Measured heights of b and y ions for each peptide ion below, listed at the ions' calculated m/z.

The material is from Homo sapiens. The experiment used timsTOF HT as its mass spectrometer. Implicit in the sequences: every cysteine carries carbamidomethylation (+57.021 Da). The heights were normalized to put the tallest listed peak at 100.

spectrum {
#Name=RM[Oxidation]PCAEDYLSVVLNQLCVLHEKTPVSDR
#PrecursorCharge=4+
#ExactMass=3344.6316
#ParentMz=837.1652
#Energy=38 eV
1) 520.2022   100 [b8++]
2) 1097.5861   68 [y19++]
3) 876.3339   58 [b7]
4) 620.2603   57 [b10++]
5) 1152.4812   50 [b9]
6) 1039.3972   47 [b8]
7) 438.6706   45 [b7++]
8) 761.3069   40 [b6]
9) 561.2272   39 [b4]
10) 381.1571   34 [b6++]
11) 304.1438   33 [b2]
12) 576.7443   30 [b9++]
13) 1004.5358   26 [y17++]
14) 1293.1732   24 [y22++]
15) 955.0016   23 [y16++]
16) 1338.5817   23 [b11]
17) 591.3173   22 [y10++]
18) 775.8707   21 [b13++]
19) 1239.5133   20 [b10]
20) 777.4089   20 [y13++]
21) 841.4382   20 [y14++]
22) 1440.7263   20 [y12]
23) 1154.1281   19 [y20++]
24) 953.4635   18 [b16++]
25) 719.3287   18 [b12++]
26) 720.8668   16 [y12++]
27) 1054.0701   16 [y18++]
28) 896.9214   15 [b15++]
29) 632.2643   14 [b5]
30) 931.4843   14 [y8]
31) 669.7945   13 [b11++]
32) 1235.6598   12 [y21++]
33) 1357.6946   12 [y23++]
34) 1437.6501   11 [b12]
35) 1550.7341   10 [b13]
36) 898.4596   8 [y15++]
37) 316.6358   8 [b5++]
}

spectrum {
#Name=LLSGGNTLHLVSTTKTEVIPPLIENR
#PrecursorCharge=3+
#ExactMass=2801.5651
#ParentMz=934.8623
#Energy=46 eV
1) 983.0544   100 [b19++]
2) 838.4781   71 [y7]
3) 741.4254   36 [y6]
4) 876.9781   35 [b17++]
5) 951.5622   33 [y8]
6) 371.2163   32 [y6++]
7) 926.5124   30 [b18++]
8) 812.4568   29 [b16++]
9) 955.5515   29 [y17++]
10) 314.2074   28 [b3]
11) 1031.5808   28 [b20++]
12) 1280.7208   26 [y11]
13) 1245.1897   25 [y23++]
14) 899.0095   24 [y16++]
15) 1192.6685   24 [b12]
16) 1006.5680   23 [b10]
17) 419.7427   23 [y7++]
18) 761.9330   21 [b15++]
19) 1024.0809   20 [y18++]
20) 697.8856   20 [b14++]
21) 1105.6365   20 [b11]
22) 1288.7058   19 [y24++]
23) 418.2045   18 [y3]
24) 1293.7162   18 [b13]
25) 893.4839   17 [b9]
26) 1080.6229   17 [y19++]
27) 1050.6306   17 [y9]
28) 1623.9065   16 [b16]
29) 644.3726   14 [y5]
30) 756.4250   13 [b8]
31) 542.2933   13 [b6]
32) 1131.1469   12 [y20++]
33) 1394.7638   12 [b14]
34) 590.3402   11 [y10++]
35) 643.3409   11 [b7]
36) 1697.9432   11 [y15]
37) 1179.6732   10 [y10]
38) 1408.8158   9 [y12]
}

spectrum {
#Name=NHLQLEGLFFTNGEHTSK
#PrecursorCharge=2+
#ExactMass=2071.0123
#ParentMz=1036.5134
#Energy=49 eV
1) 493.2518   100 [b4]
2) 1020.4745   48 [y9]
3) 472.2514   46 [y4]
4) 335.1925   40 [y3]
5) 905.4839   34 [b8]
6) 735.3784   34 [b6]
7) 1280.6270   31 [y11]
8) 658.3155   30 [y6]
9) 365.1932   28 [b3]
10) 1337.6484   28 [y12]
11) 772.3584   27 [y7]
12) 873.4061   23 [y8]
13) 1466.6910   22 [y13]
14) 1167.5430   22 [y10]
15) 606.3358   21 [b5]
16) 1052.5524   16 [b9]
17) 252.1091   15 [b2]
}

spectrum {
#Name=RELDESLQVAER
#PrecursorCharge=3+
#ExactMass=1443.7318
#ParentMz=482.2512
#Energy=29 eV
1) 474.2671   100 [y4]
2) 286.1510   98 [b2]
3) 322.1559   76 [b5++]
4) 399.2350   68 [b3]
5) 730.3366   68 [b6]
6) 514.2620   56 [b4]
7) 602.3256   51 [y5]
8) 643.3046   51 [b5]
9) 843.4207   50 [b7]
10) 375.1987   40 [y3]
11) 715.4097   40 [y6]
12) 535.7775   28 [b9++]
}

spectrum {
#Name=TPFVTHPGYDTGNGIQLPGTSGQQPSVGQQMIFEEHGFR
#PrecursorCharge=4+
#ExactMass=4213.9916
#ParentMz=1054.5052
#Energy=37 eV
1) 899.9416   100 [b17++]
2) 1209.0687   76 [y22++]
3) 881.4225   70 [y15++]
4) 1115.5156   65 [b10]
5) 1071.0186   62 [b21++]
6) 694.3175   58 [b13++]
7) 722.8282   57 [b14++]
8) 645.3104   56 [y5]
9) 1027.5026   54 [b20++]
10) 779.3702   52 [b15++]
11) 921.4213   51 [y7]
12) 1081.5078   51 [y19++]
13) 1265.6108   50 [y23++]
14) 843.3995   49 [b16++]
15) 346.1761   47 [b3]
16) 1414.6929   42 [y26++]
17) 1037.9918   37 [y18++]
18) 1165.5459   37 [y9]
19) 948.4680   36 [b18++]
20) 1000.4887   36 [b9]
21) 1099.5293   33 [b22++]
22) 683.3511   29 [b6]
23) 1329.6401   27 [y24++]
24) 546.2922   27 [b5]
}

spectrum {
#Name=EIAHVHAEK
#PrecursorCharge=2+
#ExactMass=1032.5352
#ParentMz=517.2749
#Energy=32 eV
1) 583.3198   100 [y5]
2) 451.2299   65 [b4]
3) 347.1925   52 [y3]
4) 720.3787   52 [y6]
5) 791.4159   49 [y7]
6) 484.2514   47 [y4]
7) 904.4999   45 [y8]
}

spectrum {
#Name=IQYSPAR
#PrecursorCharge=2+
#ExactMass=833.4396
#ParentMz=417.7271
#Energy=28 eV
1) 593.3042   100 [y5]
2) 721.3628   66 [y6]
3) 242.1499   59 [b2]
4) 430.2408   56 [y4]
5) 343.2088   52 [y3]
}

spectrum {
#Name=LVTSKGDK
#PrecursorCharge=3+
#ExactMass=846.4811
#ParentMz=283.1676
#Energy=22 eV
1) 447.2562   100 [y4]
2) 635.3359   92 [y6]
3) 262.1397   64 [y2]
4) 319.1612   60 [y3]
5) 367.7058   60 [y7++]
6) 534.2882   52 [y5]
}

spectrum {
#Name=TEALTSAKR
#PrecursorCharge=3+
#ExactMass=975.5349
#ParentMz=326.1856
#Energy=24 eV
1) 461.2831   100 [y4]
2) 675.4148   86 [y6]
3) 303.2139   81 [y2]
4) 562.3307   80 [y5]
5) 374.2510   71 [y3]
}

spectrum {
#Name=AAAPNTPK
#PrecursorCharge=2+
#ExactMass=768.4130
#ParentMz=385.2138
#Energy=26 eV
1) 556.3090   100 [y5]
2) 627.3461   95 [y6]
3) 345.2133   38 [y3]
4) 459.2562   27 [y4]
5) 698.3832   17 [y7]
6) 244.1656   17 [y2]
7) 425.2143   15 [b5]
}

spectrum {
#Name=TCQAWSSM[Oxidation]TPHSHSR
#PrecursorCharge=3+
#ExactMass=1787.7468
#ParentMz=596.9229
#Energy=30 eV
1) 390.1442   100 [b3]
2) 764.3415   98 [y13++]
3) 484.7220   91 [y8++]
4) 486.2419   90 [y4]
5) 664.7936   87 [y11++]
6) 623.3008   80 [y5]
7) 571.7540   77 [y10++]
8) 720.3536   77 [y6]
9) 399.2099   75 [y3]
10) 262.0856   67 [b2]
11) 700.3122   65 [y12++]
12) 528.2380   63 [y9++]
13) 461.1813   52 [b4]
14) 844.3568   49 [y14++]
15) 968.4366   43 [y8]
16) 647.2606   37 [b5]
17) 1055.4688   36 [y9]
18) 1142.5007   35 [y10]
}

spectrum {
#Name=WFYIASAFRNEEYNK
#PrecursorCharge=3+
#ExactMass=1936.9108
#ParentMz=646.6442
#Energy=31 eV
1) 802.8888   100 [y13++]
2) 876.4230   94 [y14++]
3) 664.8151   81 [y11++]
4) 721.3572   72 [y12++]
5) 334.1550   60 [b2]
6) 497.2183   52 [b3]
7) 424.2191   45 [y3]
8) 896.4099   44 [b14++]
9) 1257.5858   39 [y10]
10) 629.2966   31 [y10++]
}

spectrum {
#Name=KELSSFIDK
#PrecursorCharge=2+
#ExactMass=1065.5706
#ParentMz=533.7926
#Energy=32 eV
1) 692.3614   100 [b6]
2) 609.3243   88 [y5]
3) 809.4404   73 [y7]
4) 371.2289   64 [b3]
5) 696.3563   56 [y6]
6) 258.1448   53 [b2]
7) 262.1397   38 [y2]
8) 375.2238   34 [y3]
9) 545.2930   32 [b5]
10) 805.4454   30 [b7]
11) 938.4829   24 [y8]
12) 522.2922   23 [y4]
13) 920.4724   23 [b8]
14) 458.2609   19 [b4]
}

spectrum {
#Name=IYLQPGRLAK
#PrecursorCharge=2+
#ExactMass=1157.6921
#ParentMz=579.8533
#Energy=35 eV
1) 487.3351   100 [y4]
2) 641.4093   76 [y6]
3) 390.2387   62 [b3]
4) 277.1547   56 [b2]
5) 769.4679   44 [y7]
6) 882.5519   41 [y8]
}